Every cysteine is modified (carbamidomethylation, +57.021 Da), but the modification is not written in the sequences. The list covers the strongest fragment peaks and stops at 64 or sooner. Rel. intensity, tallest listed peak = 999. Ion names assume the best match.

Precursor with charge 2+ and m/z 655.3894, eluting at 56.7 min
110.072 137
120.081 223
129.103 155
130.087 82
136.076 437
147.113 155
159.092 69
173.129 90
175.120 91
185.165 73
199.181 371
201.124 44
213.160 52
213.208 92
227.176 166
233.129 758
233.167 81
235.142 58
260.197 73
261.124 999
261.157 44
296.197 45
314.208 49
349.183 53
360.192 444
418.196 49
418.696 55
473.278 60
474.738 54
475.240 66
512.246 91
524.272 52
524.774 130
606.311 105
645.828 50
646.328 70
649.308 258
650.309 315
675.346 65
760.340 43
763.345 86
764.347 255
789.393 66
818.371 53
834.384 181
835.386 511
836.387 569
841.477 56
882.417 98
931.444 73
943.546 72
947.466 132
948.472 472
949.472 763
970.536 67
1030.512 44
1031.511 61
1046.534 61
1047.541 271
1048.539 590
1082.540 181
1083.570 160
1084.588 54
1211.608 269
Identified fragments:
  199.181 a_2
  227.176 b_2
  129.103 y_1-H2O
  147.113 y_1
  130.087 y_1-NH3
  260.197 y_2
  970.536 y_8
  841.477 y_7
Likeliest peptide: LIIENIEQPIK
Probability correct: 55%
Also possible: LIIENIEQPLK [35%]
Observed mass: 1308.764 Da

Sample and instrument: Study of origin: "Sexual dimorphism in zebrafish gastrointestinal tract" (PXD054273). Taxon: Danio rerio. Recorded for this sample: material: gastrointestinal tract. The proteins had been digested by trypsin. Instrument: Q Exactive HF, HCD.